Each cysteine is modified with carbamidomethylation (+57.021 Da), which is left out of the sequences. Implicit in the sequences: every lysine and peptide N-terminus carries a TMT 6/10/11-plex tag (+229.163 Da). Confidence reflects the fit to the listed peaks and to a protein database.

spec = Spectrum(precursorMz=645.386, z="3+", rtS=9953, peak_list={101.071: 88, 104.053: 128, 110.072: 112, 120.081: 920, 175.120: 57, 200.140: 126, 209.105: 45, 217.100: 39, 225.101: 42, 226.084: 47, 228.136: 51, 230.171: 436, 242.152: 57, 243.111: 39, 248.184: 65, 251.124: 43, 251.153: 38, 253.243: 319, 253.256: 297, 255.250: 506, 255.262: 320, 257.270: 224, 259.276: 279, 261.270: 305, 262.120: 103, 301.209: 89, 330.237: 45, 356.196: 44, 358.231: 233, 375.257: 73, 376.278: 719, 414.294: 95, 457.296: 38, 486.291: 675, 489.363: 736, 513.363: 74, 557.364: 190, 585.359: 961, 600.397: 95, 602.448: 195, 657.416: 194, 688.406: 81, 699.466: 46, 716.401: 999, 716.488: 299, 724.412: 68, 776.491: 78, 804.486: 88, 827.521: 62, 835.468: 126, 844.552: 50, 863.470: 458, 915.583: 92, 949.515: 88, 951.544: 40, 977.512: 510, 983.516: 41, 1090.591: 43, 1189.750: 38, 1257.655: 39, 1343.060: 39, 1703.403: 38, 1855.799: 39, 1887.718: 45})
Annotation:
y1 +K 376.278
y2 +I 489.363
y3 +L 602.448
y4 +N 716.488
y5 +Q 844.552
b1 +Q 358.231
b2 +Q 486.291
b3 +V 585.359
b4 +M 716.401
b5 +F 863.470
b6 +N 977.512
b7 +L 1090.591
y4-NH3 699.466
y5-NH3 827.521
a1 330.237
a3 557.364
a4 688.406
a6 949.515
int(QV-CO) 200.140
int(QV) 228.136
int(LQ) 242.152
int(QN) 243.111
int(FN) 262.120
int(NLQ) 356.196
imm. Q 101.071
imm. M 104.053
imm. F 120.081
whole tag 230.171
Best match: QQVMFNLQNLIK (prob. 99%)
Modifications: only the fixed ones | Molecular formula: C82[13C]8H150N20[15N]2O22S | Theoretical neutral mass: 1933.1225 Da | Explained intensity: 67% | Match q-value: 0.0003 | Observed mass: 1933.136 Da | Order not shown by the fragments: none

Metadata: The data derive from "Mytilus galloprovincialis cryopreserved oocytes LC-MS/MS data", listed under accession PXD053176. The sample derives from Mytilus galloprovincialis. Sample conditions: material: oocytes; multiplexed conditions: seawater control, DMSO 1.5 M, ethylene glycol 1.5 M, each cryoprotectant with flash freezing or monitored slow freezing; fraction: 8. The digest was prepared with trypsin. Note that the instrument was LTQ Orbitrap Elite.